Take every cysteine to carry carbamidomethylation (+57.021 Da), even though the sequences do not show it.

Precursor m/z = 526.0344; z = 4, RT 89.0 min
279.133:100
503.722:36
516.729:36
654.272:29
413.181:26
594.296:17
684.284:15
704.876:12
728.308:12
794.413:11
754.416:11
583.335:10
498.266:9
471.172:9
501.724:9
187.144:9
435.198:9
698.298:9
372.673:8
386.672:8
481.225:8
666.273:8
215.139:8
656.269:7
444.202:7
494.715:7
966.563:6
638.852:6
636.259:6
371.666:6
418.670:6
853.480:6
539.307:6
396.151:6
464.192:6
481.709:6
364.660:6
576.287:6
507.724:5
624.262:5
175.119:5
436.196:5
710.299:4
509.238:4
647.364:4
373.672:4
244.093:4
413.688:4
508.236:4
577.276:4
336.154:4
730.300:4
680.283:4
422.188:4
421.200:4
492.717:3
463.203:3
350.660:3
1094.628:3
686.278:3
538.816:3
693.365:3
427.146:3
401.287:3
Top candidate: QHSGALVDQAQLVSHELIR - very strong
Intensity explained: 19%
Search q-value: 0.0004
Observed mass: 2100.108 Da
Order not fixed by the main ion series: Q1-L6, S14-E16
Explained peaks:
m/z 175.119: y1
m/z 401.287: y3
m/z 754.416: y6
m/z 853.480: y7
m/z 966.563: y8
m/z 1094.628: y9
m/z 583.335: y10^2
m/z 647.364: y11^2
m/z 704.876: y12^2
m/z 594.296: b6
m/z 693.365: b7
m/z 538.816: y9-H2O^2
m/z 539.307: y9-NH3^2
m/z 638.852: y11-NH3^2
m/z 463.203: b5-H2O
m/z 464.192: b5-NH3
m/z 576.287: b6-H2O
m/z 577.276: b6-NH3

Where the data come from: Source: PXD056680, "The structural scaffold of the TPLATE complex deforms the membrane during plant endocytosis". Organism: Arabidopsis thaliana. Protein digestion was performed with trypsin.